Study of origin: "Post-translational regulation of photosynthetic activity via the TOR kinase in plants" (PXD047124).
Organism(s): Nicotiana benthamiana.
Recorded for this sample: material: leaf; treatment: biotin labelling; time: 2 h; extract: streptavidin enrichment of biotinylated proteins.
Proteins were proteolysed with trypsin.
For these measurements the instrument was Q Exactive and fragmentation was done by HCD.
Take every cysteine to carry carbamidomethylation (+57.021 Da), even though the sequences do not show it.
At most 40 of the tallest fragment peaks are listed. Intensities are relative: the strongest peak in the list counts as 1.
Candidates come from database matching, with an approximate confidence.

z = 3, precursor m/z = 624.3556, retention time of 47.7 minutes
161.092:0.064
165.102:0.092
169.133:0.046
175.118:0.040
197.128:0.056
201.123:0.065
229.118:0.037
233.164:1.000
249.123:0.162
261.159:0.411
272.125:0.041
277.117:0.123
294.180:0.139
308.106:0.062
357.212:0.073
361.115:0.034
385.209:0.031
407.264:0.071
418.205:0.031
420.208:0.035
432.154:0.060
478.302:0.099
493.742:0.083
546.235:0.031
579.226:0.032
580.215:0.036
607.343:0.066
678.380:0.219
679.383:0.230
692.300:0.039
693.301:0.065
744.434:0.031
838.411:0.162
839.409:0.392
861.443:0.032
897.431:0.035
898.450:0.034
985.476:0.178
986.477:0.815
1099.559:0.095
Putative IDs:
#1 FELDDKILEALKVPVAA (90%)
Mods: none
Formula: C87H143N19O26
Intensity explained: 8%
Cleavages seen: 4 of 16
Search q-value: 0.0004
Order not fixed by the main ion series: F1-E2, L3-I7, L8-V13, P14-V15
Identified fragments: 249.123 (a2), 277.117 (b2), 357.212 (y4), 161.092 (y2), 861.443 (b7)